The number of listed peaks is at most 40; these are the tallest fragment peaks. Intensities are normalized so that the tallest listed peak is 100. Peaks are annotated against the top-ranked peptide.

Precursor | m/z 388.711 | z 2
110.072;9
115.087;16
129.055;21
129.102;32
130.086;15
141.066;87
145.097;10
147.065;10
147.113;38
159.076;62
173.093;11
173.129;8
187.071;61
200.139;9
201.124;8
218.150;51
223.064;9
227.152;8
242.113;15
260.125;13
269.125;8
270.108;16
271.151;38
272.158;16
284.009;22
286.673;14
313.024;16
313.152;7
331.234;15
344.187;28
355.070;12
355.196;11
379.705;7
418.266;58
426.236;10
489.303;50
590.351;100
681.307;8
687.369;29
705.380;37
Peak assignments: 147.113 y1 +K | 218.150 y2 +A | 331.234 y3 +L | 418.266 y4 +S | 489.303 y5 +A | 590.351 y6 +T | 705.380 y7 +D | 187.071 b2 +AD | 129.102 y1-H2O | 130.086 y1-NH3 | 200.139 y2-H2O | 201.124 y2-NH3 | 286.673 y6-H2O(2+) | 687.369 y7-H2O | 344.187 y7-H2O(2+) | 270.108 b3-H2O | 159.076 a2 | 260.125 a3 | 379.705 p-H2O(2+) | 145.097 internal TA-CO | 173.093 internal TA | 272.158 internal ASL
Candidates:
  ADTASLAK [confident]
Formula: C32H57N9O13 | Calculated monoisotopic mass: 775.4076 Da | Matched intensity: 68% | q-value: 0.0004 | Protein's organism: Burkholderia thailandensis

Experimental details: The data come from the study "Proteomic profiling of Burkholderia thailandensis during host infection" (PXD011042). The study's record names Homo sapiens and Burkholderia thailandensis. Sample details: extract: total lysate (input); fraction: gel band 10. Protein cleavage by trypsin. Note that the instrument was Q Exactive.